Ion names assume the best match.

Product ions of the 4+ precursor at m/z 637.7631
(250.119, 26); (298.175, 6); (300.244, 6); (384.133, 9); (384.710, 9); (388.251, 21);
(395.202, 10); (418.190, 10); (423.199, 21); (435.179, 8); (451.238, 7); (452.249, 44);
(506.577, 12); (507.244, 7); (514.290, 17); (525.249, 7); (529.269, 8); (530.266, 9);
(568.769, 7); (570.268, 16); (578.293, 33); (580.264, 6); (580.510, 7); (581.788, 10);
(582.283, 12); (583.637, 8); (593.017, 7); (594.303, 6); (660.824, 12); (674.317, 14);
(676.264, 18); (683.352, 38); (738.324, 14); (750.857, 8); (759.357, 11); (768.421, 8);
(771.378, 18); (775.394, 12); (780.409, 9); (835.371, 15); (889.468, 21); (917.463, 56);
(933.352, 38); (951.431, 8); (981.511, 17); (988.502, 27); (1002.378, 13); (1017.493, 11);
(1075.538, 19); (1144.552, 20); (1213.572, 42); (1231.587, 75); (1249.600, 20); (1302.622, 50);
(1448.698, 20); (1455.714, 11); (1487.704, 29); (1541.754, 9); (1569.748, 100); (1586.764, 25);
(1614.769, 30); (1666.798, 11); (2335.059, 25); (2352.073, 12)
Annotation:
298.175  y(2)
452.249  y(4)
676.264  y(6)
933.352  y(8)
423.199  b(4)
570.268  b(5)
683.352  b(6)
780.409  b(7)
917.463  b(8)
988.502  b(9)
1075.538  b(10)
581.788  b(11)++
1249.600  b(12)
660.824  b(13)++
1448.698  b(14)
388.251  y(4)-CH4SO
578.293  y(6)-H3PO4
738.324  y(7)-H3PO4
835.371  y(8)-H3PO4
418.190  y(8)-H3PO4++
1002.378  y(9)-H3PO4
529.269  b(10)-H2O++
1144.552  b(11)-H2O
1231.587  b(12)-H2O
1302.622  b(13)-H2O
759.357  b(15)-H3PO4++
1614.769  b(16)-H3PO4
395.202  a(4)
889.468  a(8)
Proposed sequence: DGLHFLPHASSSAQS(+79.97)PC(+57.02)GS(+79.97)PGM(+15.99)K(+4.03)
Chance of being right: 99%
Modifications: phosphorylation on S15, carbamidomethylation on C17, phosphorylation on S19, oxidation on M22 and a SILAC label on K23
Monoisotopic mass: 2547.0263 Da
Intensity explained: 56%
Cleavages seen: 15 of 22
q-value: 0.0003
From protein: Girdin (CCDC88A, Q3V6T2)
Residues: 219-241
Precursor neutral mass: 2547.023 Da
Order not fixed by the main ion series: D1-H4, P16-C17, G18-S19, P20-G21, M22-K23

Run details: organism=Homo sapiens. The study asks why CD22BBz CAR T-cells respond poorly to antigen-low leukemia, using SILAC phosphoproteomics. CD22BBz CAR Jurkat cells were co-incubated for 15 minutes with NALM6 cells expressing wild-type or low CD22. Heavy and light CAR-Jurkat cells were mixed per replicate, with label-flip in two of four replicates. Digestion enzyme: trypsin. Measurements were performed with Q Exactive HF-X as the instrument. Charge deconvolution was applied to those fragments whose charge was readable.